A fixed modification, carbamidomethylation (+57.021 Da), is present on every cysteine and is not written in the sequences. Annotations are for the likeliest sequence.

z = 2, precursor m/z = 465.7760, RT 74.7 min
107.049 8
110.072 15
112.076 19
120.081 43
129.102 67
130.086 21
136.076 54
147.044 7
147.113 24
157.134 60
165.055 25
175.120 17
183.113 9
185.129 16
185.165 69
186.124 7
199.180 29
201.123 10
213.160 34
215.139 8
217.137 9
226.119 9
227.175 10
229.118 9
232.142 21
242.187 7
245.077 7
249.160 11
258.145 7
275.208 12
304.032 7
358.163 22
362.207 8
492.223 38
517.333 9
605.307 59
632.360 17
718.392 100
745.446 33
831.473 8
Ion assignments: [(175.120, "y1"), (185.165, "a2"), (213.160, "b2"), (232.142, "y2"), (492.223, "y4"), (605.307, "y5"), (718.392, "y6"), (831.473, "y7")]
Candidate sequences:
1) VIIIMEGR [99%]
Modified residues: none; Chemical formula: C41H75N11O11S; Precursor mass error: +0.7 ppm; Precursor neutral mass: 929.537 Da; Stretches of unproven order: M5-E6

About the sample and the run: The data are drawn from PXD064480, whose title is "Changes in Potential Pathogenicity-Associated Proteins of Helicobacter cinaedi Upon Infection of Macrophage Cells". Organism: Helicobacter cinaedi CCUG 18818 = ATCC BAA-847. Proteolysis was carried out with trypsin. Note that the instrument was Q Exactive HF.